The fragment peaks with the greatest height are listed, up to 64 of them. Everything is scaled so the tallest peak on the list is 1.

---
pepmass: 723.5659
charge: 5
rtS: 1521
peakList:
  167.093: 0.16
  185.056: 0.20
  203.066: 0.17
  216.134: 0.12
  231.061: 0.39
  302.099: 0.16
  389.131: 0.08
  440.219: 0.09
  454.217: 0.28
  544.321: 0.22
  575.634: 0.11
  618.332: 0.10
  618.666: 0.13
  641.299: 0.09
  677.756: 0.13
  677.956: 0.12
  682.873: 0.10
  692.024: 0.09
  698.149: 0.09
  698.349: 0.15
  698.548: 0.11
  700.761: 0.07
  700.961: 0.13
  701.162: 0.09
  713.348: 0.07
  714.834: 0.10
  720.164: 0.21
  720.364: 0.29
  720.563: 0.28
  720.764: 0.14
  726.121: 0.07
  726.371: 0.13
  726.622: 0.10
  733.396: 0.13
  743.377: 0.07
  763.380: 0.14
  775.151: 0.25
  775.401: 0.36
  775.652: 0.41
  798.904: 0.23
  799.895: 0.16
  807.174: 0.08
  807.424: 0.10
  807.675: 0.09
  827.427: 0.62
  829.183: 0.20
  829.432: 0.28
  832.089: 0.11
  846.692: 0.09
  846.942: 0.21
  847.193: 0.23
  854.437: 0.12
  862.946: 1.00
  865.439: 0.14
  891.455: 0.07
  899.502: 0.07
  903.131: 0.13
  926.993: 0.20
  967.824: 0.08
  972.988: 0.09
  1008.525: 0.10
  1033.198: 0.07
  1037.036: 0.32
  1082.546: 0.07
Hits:
- DDASKPVH(cam)LTC(cam)FIGYKAGMTHIVREADRPGSK 80%
- DDASK(cam)PVHLTC(cam)FIGYKAGMTHIVREADRPGSK 5%
Too few site-determining ions to place the modification firmly.
Measured neutral mass: 3612.793 Da
Fragment annotation, assuming the first:
* 203.07 = a(2)
* 216.13 = y(2)-H2O
* 231.06 = b(2)
* 302.10 = b(3)
* 389.13 = b(4)
* 454.22 = b(8)(2+)
* 544.32 = y(5)
* 575.63 = y(16)(3+)
* 618.33 = y(17)(3+)
* 618.67 = y(17)(3+) iso1
* 641.30 = b(11)(2+)
* 682.87 = y(12)(2+)
* 713.35 = b(7)
* 714.83 = b(12)(2+)
* 720.16 = precursor-NH3(5+)
* 720.36 = precursor-NH3(5+) iso1
* 720.56 = precursor-NH3(5+) iso2
* 720.76 = precursor-NH3(5+) iso3
* 733.40 = y(13)(2+)
* 827.43 = y(15)(2+)
* 854.44 = y(16)-NH3(2+)
* 862.95 = y(16)(2+)
* 865.44 = y(23)(3+)
* 903.13 = y(24)(3+)
* 926.99 = y(17)(2+)
* 967.82 = y(25)(3+)
* 1008.53 = y(18)(2+)
* 1033.20 = y(27)(3+)
* 1037.04 = y(19)(2+)

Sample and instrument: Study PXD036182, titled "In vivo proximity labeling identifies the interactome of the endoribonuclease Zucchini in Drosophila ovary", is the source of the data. The sample derives from Drosophila melanogaster. Experimental condition: material: ovary; genotype: transgenic Zucchini-TurboID; treatment: bait: Zucchini-TurboID; extract: streptavidin-enriched biotinylated peptides. Digestion of the proteins employed trypsin. Note that the data were acquired on Orbitrap Eclipse with HCD fragmentation.